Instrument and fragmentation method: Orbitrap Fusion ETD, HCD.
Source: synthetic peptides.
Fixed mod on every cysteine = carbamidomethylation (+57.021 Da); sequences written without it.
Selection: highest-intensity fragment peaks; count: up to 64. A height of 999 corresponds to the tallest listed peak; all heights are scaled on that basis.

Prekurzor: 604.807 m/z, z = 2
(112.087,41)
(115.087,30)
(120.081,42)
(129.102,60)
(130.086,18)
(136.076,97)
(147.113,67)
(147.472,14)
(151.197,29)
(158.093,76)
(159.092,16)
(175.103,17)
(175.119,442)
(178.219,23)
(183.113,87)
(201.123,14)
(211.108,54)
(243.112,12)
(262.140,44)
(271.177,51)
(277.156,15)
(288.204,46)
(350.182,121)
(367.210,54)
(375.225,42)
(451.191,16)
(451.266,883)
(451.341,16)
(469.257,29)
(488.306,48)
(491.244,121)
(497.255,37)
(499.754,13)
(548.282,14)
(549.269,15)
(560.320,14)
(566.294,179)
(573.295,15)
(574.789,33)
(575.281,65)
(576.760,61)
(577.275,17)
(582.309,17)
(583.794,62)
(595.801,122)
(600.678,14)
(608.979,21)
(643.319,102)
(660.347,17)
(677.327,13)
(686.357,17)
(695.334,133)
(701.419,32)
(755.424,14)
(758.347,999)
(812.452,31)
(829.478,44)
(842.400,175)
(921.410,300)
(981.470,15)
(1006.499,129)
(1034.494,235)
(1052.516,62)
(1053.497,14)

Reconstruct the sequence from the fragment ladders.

The precursor, m/z 604.807 with charge state 2+, has neutral mass 1207.599 Da.

y ladder as read from the C-terminus, with water plus a proton (19.018) as the base:
y1 175.119: +156.101 = R
y2 288.204: +113.085 = L/I
y3 451.266: +163.062 = Y
y4 566.294: +115.028 = D
y5 695.334: +129.040 = E
y6 842.400: +147.066 = F
Last y ion to whole peptide (MH+): 366.21 = a gap (residues unknown)

The b series goes from the N-terminus, and its starting value is a proton (1.007):
b(n) 211.108: +210.101 = a gap (residues unknown)
b(n) 367.210: +156.102 = R
b(n) 643.319: +276.109 = maybe E + F; order not shown
b(n) 758.347: +115.028 = D
b(n) 921.410: +163.063 = Y
b(n) 1034.494: +113.084 = L/I
(MH+ - H2O) less the final b ion: 156.10 = R

From these steps alone: <gap 210.101>RFEDYLR. I and L are not distinguished.

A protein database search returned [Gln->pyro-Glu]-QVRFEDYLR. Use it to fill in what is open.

210.101 = [Gln->pyro-Glu]-QV (calculated 210.100)
The whole peptide comes to 1207.599 Da, against 1207.599 measured.

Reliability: 99%
Matched peaks:
  112.087 Imm-R-NH3
  120.081 Imm-F
  136.076 Imm-Y
  158.093 y(1)-NH3
  175.119 y(1)
  183.113 a(2)
  211.108 b(2)
  271.177 y(2)-NH3
  277.156 int. YL
  288.204 y(2)
  350.182 b(3)-NH3
  367.210 b(3)
  451.266 y(3)
  491.244 y(7)-NH3++
  497.255 b(4)-NH3
  499.754 y(7)++
  548.282 y(4)-H2O
  566.294 y(4)
  595.801 parent-H2O++
  643.319 b(5)
  677.327 y(5)-H2O
  695.334 y(5)
  758.347 b(6)
  842.400 y(6)
  921.410 b(7)
  981.470 y(7)-NH3
  1006.499 a(8)
  1034.494 b(8)